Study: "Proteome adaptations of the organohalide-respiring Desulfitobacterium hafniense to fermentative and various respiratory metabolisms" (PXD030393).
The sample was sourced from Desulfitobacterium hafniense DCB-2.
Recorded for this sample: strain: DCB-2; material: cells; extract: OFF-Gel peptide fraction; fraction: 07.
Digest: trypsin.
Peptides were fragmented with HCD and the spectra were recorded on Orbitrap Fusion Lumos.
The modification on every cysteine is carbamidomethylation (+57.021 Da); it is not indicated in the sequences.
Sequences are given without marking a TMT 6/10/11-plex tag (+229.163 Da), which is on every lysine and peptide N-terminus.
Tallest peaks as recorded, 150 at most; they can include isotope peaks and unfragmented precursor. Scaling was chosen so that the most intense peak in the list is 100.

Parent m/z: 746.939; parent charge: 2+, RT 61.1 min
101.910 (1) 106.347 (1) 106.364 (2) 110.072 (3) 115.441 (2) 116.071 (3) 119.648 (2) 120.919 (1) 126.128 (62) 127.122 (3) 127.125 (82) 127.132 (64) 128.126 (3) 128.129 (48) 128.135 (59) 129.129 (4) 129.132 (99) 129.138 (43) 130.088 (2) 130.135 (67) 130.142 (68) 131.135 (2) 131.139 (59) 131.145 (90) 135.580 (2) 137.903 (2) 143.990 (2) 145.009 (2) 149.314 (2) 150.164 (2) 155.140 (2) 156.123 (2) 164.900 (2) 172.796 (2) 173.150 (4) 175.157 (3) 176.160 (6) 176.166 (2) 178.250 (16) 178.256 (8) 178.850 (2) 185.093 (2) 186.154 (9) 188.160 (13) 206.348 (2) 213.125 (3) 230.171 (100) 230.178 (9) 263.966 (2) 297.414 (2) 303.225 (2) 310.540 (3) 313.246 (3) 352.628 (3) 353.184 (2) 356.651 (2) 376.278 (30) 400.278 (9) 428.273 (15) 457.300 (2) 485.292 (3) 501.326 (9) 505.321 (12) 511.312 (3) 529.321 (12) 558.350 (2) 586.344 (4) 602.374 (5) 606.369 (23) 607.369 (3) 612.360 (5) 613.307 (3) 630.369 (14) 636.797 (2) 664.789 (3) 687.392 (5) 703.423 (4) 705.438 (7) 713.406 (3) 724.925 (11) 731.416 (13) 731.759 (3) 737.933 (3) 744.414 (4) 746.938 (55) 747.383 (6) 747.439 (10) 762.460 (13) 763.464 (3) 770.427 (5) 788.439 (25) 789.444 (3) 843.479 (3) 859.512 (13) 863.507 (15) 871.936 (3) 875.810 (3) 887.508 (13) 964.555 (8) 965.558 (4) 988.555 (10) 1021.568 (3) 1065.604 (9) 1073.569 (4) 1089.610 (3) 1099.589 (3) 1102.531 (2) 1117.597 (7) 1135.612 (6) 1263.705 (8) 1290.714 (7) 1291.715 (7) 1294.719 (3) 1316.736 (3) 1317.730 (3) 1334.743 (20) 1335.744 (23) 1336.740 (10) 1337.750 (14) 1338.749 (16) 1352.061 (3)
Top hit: PTTTTGVTEK - confident, 99%
Elemental formula: C59[13C]8H115N13[15N]2O22; Calculated monoisotopic mass: 1491.8550 Da; Matched intensity: 79%; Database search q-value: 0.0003; Protein match: Ribonucleoside-diphosphate reductase (Dhaf_0267, B8G0R6); Species: Desulfitobacterium hafniense; Neutral mass: 1491.863 Da; Residues the ladder does not order: P1-T2
Assigned peaks:
ion	m/z
reporter ion	126.128
reporter ion	127.122
reporter ion	127.125
reporter ion	127.132
reporter ion	128.126
reporter ion	128.129
reporter ion	128.135
reporter ion	129.129
reporter ion	129.132
reporter ion	129.138
reporter ion	130.135
reporter ion	130.142
reporter ion	131.135
reporter ion	131.139
reporter ion	131.145
cleaved tag	230.171
y1	376.278
a2	400.278
b2	428.273
a3	501.326
y2	505.321
b3-H2O	511.312
b3	529.321
a4	602.374
y3	606.369
y3 M+1	607.369
b4-H2O	612.360
b4	630.369
a5	703.423
y4	705.438
b5-H2O	713.406
b5	731.416
prec-H2O^2	737.933
prec^2	746.938
prec^2 M+1	747.439
y5	762.460
y5 M+1	763.464
b6-H2O	770.427
b6	788.439
b6 M+1	789.444
a7	859.512
y6	863.507
b7	887.508
y7	964.555
y7 M+1	965.558
b8	988.555
y8	1065.604
a9	1089.610
b9-H2O	1099.589
b9	1117.597